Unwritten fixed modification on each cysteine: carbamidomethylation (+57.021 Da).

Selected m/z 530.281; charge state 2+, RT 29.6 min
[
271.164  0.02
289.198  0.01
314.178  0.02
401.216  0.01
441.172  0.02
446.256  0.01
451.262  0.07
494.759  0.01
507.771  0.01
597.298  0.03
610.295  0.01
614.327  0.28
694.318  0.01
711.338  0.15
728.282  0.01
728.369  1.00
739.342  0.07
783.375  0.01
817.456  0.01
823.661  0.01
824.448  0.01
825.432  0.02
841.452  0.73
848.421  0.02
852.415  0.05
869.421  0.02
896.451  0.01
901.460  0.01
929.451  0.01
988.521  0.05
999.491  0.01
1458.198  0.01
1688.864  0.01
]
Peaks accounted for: 441.172 (int(NYY)); 451.262 (y3); 494.759 (y7++); 597.298 (y4-NH3); 614.327 (y4); 711.338 (y5-NH3); 728.369 (y5); 841.452 (y6); 988.521 (y7)
Peptide call: AFINYYIR, almost certain
PTMs: none | Calculated monoisotopic mass: 1058.5549 Da | Intensity explained: 85% | Bond coverage: 5 of 7 | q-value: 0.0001 | Protein's organism: Periconia digitata | Precursor neutral mass: 1058.547 Da | Order taken from the database: Y6-R8

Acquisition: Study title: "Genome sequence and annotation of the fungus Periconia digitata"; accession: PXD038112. The analysed material came from Periconia digitata. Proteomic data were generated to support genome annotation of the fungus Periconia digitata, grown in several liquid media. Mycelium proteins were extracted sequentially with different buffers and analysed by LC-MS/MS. Conditions of this sample: strain: Y3 (CNCM I-4278); material: mycelium. Digestion was done with trypsin. Instrument | timsTOF Pro.